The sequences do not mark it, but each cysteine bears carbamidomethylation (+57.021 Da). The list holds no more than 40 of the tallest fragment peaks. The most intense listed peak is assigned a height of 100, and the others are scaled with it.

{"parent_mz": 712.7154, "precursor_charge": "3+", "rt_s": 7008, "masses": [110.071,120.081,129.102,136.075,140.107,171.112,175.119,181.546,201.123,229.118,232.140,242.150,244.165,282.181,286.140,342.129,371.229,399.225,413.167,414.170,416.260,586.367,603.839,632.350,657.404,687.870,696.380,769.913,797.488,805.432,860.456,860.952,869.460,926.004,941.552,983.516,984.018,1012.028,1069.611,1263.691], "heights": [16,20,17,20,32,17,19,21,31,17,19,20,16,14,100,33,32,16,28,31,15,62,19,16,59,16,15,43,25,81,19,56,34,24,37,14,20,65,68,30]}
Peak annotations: 175.119 y1 +R | 232.140 y2 +G | 416.260 y3 +K[+56.0262] | 586.367 y5 +GL | 657.404 y6 +A | 941.552 y9 +GNL | 1069.611 y11 +GA | 603.839 y12(2+) +H | 1263.691 y13 +G | 632.350 y13(2+) | 696.380 y14(2+) +Q | 769.913 y15(2+) +F | 805.432 y16(2+) +A | 869.460 y17(2+) +Q | 926.004 y18(2+) +L | 983.516 y19(2+) +D | 1012.028 y20(2+) +G | 171.112 b2 +IG | 286.140 b3 +D | 399.225 b4 +L | 687.870 y14-NH3(2+) | 371.229 a4 | 201.123 int. DL-CO | 229.118 int. DL | 242.150 int. LQ | 110.071 immonium H | 120.081 immonium F | 984.018 y19(2+) M+1
Top hit: IGDLQAFQGHGAGNLAGLK[+56.0262]GR, probability 90%
Modified residues: propionylation on K19; Monoisotopic mass: 2135.1236 Da; Precursor mass error: +0.4 ppm; Source protein: Amino acid transporter heavy chain SLC3A2 (SLC3A2, P08195); Residues: 227-247; Precursor neutral mass: 2135.124 Da

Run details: Species in the dataset: Escherichia coli and Homo sapiens. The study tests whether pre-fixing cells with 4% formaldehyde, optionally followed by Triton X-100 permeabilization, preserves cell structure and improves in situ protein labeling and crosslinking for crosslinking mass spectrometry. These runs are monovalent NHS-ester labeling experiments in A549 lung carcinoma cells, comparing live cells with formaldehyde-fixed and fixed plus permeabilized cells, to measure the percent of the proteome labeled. Experimental condition: strain: A549; material: cells; treatment: 4% formaldehyde fixation; dose: 1 mM labeling reagent; time: 30 min labeling; medium: Ham's F-12K with 10% FBS. Protease used: trypsin. The measurements used Orbitrap Eclipse as the mass spectrometer and HCD for fragmentation.